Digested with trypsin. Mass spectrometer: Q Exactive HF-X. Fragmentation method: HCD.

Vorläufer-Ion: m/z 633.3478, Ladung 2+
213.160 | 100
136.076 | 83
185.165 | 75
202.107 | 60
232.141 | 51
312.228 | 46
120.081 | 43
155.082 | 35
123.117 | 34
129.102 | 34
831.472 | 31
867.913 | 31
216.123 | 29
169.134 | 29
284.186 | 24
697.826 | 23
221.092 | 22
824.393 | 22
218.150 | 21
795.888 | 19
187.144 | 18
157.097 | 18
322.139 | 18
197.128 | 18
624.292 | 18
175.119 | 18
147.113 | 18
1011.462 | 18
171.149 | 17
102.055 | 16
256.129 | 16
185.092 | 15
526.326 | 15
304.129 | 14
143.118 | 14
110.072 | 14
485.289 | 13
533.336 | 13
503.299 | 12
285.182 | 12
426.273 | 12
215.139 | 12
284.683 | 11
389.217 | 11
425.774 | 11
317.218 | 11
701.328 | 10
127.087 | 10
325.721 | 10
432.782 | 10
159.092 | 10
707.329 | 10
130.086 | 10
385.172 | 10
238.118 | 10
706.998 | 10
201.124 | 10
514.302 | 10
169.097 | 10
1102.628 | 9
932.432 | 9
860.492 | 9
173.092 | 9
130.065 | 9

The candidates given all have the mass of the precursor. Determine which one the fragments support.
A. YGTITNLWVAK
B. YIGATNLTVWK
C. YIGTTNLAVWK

A
b and y ions matched in the spectrum: 8 for A, 2 for B and 4 for C.

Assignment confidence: 0.99
Interpreted peaks:
y1-H2O	129.102
y1-NH3	130.086
imm(Y)	136.076
y1	147.113
imm(W)	159.092
y2-NH3	201.124
y2	218.150
b2	221.092
b3-H2O	304.129
y3	317.218
b3	322.139
y4-H2O	485.289
y4	503.299
y9-H2O++	514.302
y7	831.472
y10	1102.628